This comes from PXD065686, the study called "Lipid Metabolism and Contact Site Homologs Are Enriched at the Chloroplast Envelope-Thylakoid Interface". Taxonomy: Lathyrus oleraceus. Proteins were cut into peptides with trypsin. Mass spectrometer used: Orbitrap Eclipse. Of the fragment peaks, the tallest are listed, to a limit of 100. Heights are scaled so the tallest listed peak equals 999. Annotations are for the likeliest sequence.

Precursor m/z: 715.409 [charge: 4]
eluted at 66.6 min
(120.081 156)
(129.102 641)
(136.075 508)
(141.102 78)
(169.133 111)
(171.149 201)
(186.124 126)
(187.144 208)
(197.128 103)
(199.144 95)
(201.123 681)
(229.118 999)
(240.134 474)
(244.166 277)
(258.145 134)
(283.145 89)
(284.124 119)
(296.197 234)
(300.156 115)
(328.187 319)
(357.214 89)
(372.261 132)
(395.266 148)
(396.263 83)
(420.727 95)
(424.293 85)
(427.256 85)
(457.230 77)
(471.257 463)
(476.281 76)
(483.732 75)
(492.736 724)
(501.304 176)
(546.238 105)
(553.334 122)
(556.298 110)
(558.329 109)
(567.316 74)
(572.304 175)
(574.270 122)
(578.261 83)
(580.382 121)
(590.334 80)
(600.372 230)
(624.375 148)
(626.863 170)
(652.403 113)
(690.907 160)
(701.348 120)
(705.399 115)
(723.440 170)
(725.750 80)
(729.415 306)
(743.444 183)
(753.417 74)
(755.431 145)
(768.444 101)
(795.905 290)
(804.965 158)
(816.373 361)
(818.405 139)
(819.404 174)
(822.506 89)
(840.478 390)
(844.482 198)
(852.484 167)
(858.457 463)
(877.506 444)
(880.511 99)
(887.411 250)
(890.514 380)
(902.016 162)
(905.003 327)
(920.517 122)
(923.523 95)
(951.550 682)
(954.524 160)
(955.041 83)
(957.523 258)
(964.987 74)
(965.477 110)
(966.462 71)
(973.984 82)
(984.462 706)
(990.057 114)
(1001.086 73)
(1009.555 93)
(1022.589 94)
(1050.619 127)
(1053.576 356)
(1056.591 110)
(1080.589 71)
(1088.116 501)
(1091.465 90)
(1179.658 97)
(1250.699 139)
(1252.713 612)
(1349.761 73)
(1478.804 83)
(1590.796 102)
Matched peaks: y2 (244.166), y3 (372.261), y4 (501.304), y5 (600.372), y6 (729.415), y7 (858.457), y8 (957.523), y9 (1056.591), y11 (1252.713), y11(2+) (626.863), y12(2+) (690.907), y13(2+) (755.431), y14(2+) (804.965), y15(2+) (840.478), y16(2+) (905.003), y18(2+) (990.057), y20(2+) (1088.116), y20(3+) (725.750), y21(3+) (768.444), y23(3+) (844.482), y24(3+) (877.506), y25(3+) (920.517), b2 (229.118), b3 (328.187), b4 (427.256), b5 (556.298), b8 (880.511), b9 (951.550), b9(2+) (476.281), b10 (1050.619), b11 (1179.658), b11(2+) (590.334), b12 (1250.699), b13 (1349.761), b14 (1478.804), b16(2+) (852.484), b17(2+) (902.016), b19(2+) (1001.086), y1-H2O (129.102), y7-H2O(2+) (420.727), a2 (201.123), internal PV-CO (169.133), internal VV-CO (171.149), internal PV (197.128), internal VV (199.144), internal EK-H2O (240.134), internal EK (258.145), internal PVV (296.197), internal AVE (300.156), internal VEK (357.214), internal PVVV (395.266), internal KPVA (396.263), internal KPVV (424.293), internal EVVE (457.230), internal PVAVEA (567.316)
Top hit: VEVVEKPVAVEAVEKPVVVEEVEKPK (99%)
Chemical formula: C130H220N30O41
Share of listed intensity explained: 60%
Protein's organism: Pisum sativum
Stretches of unproven order: P7-V8, P25-K26